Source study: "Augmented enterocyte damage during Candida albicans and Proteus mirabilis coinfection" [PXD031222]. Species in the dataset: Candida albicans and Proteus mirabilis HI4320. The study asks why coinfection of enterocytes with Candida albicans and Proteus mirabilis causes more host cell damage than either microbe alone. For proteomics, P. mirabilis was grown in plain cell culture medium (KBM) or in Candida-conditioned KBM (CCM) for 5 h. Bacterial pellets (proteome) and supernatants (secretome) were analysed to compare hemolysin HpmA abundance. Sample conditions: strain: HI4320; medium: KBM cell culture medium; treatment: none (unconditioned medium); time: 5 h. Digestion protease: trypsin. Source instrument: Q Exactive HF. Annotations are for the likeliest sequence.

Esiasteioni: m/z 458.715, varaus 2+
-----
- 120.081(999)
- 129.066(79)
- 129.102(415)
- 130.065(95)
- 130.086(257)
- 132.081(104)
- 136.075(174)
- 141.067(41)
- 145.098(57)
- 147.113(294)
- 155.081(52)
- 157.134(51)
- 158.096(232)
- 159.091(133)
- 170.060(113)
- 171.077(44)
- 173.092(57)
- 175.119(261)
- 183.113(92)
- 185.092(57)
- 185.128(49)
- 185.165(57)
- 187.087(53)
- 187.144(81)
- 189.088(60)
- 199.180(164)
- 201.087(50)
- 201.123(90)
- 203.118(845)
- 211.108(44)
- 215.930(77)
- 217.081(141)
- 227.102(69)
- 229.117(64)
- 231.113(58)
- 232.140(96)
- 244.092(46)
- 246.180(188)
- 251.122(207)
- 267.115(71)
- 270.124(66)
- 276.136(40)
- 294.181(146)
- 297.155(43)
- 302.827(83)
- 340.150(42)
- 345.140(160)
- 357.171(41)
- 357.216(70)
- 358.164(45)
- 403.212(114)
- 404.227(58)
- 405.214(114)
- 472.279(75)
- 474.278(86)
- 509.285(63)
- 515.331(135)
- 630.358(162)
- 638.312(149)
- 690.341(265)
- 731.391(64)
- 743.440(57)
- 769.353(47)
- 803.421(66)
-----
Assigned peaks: 120.081: imm. F | 129.102: y1-H2O | 147.113: y1 | 130.086: y1-NH3 | 251.122: a2 | 345.140: int(SEQ) | 638.312: y5 | 294.181: y2 | 405.214: y3-NH3 | 404.227: y3-H2O | 769.353: y6
Top candidate: FMSEQFK
Posterior probability: 95%
Monoisotopic mass: 915.4160 Da; Share of listed intensity explained: 34%; Cleavages seen: 4 of 6; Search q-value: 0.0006; Species: Proteus mirabilis